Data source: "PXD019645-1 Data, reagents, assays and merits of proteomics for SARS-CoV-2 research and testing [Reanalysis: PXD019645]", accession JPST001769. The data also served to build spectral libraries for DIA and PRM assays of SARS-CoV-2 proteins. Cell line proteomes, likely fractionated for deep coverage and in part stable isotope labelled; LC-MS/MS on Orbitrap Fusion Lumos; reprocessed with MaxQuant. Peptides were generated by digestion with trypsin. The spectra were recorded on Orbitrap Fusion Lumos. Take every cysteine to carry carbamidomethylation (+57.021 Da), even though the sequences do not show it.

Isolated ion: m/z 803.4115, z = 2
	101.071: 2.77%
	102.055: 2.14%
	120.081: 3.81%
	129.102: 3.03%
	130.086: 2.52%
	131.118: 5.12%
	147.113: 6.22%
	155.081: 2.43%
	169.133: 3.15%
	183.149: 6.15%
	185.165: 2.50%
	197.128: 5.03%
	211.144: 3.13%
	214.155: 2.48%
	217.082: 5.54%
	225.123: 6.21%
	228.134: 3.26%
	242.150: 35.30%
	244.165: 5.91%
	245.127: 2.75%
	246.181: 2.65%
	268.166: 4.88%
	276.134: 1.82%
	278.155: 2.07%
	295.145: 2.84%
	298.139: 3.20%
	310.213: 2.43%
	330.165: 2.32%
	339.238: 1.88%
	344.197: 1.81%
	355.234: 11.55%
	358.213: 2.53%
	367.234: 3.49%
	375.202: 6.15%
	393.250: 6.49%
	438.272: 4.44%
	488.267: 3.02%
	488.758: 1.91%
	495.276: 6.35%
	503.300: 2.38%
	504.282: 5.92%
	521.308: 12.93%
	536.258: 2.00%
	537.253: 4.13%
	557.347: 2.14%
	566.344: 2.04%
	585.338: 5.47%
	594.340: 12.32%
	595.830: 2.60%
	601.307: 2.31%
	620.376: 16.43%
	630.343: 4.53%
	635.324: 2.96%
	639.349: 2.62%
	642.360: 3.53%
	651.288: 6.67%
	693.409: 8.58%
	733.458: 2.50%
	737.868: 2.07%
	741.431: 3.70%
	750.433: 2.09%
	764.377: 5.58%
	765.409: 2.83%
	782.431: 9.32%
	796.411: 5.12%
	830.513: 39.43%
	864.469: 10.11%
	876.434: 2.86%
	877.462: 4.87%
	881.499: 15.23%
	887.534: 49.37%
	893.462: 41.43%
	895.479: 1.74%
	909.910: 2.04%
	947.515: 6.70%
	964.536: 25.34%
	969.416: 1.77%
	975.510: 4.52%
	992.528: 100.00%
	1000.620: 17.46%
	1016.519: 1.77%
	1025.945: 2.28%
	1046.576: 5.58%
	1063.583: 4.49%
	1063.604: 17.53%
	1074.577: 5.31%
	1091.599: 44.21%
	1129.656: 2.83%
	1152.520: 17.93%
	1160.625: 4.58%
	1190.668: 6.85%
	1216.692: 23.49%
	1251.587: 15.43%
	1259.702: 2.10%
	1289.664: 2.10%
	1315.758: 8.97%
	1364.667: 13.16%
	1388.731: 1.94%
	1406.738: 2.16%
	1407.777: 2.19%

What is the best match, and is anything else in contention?
IQIVCDILNCVMK (confidence 0.99)

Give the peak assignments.
147.113 -> y1; 278.155 -> y2; 537.253 -> y4; 651.288 -> y5; 764.377 -> y6; 877.462 -> y7; 1152.520 -> y9; 1251.587 -> y10; 1364.667 -> y11; 242.150 -> b2; 355.234 -> b3; 129.102 -> y1-H2O; 130.086 -> y1-NH3; 737.868 -> y12-H2O++; 225.123 -> b2-NH3; 214.155 -> a2; 101.071 -> immonium Q

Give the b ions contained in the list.
b2 and b3.